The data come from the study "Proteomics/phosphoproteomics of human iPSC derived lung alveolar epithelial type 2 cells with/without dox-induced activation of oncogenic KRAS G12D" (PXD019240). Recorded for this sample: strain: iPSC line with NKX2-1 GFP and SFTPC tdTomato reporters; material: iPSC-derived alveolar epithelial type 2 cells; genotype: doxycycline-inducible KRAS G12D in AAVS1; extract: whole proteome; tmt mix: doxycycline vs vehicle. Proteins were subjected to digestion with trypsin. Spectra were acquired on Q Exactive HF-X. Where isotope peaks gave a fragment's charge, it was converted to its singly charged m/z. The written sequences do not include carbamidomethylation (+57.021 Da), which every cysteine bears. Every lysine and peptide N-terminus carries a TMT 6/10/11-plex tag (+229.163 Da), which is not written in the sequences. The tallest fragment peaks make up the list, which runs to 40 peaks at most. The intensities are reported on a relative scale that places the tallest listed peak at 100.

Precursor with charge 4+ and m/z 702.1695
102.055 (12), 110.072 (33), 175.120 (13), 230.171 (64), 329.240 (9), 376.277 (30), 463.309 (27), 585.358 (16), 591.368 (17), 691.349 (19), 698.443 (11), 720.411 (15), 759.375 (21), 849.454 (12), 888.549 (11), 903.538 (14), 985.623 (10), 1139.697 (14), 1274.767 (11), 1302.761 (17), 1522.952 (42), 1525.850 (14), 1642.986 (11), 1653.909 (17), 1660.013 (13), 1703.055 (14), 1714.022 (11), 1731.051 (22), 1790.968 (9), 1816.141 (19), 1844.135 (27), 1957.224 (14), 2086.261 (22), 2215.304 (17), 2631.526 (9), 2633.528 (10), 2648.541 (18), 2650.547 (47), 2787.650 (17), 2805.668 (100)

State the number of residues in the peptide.
Residue count: 18.

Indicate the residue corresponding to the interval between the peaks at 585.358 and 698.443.
Here the gap is 113.085, a match for leucine or isoleucine (L/I) with its residue mass of 113.084.

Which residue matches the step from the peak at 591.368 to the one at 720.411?
Observed difference: 129.043. Matching residue: glutamate (E). Residue mass: 129.043.

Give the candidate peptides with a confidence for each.
VQQLVPKRDHALLEEQSK
Confidence: 99%
Next best: n/a

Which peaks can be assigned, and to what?
102.055 → E immonium
110.072 → H immonium
230.171 → whole tag
329.240 → b1
376.277 → y1
463.309 → y2
585.358 → b3
591.368 → y3
698.443 → b4
720.411 → y4
849.454 → y5
1522.952 → b9
1642.986 → b10-NH3
1660.013 → b10
1703.055 → a11
1714.022 → b11-NH3
1731.051 → b11
1816.141 → a12
1844.135 → b12
1957.224 → b13
2086.261 → b14
2215.304 → b15
2805.668 → parent

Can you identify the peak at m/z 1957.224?
m/z 1957.224, ion b13, the first 13 residues (VQQLVPKRDHALL), charge 1+.

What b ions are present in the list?
b1, b3, b4, b9, b10, b11, b12, b13, b14 and b15.

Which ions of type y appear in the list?
y1, y2, y3, y4 and y5.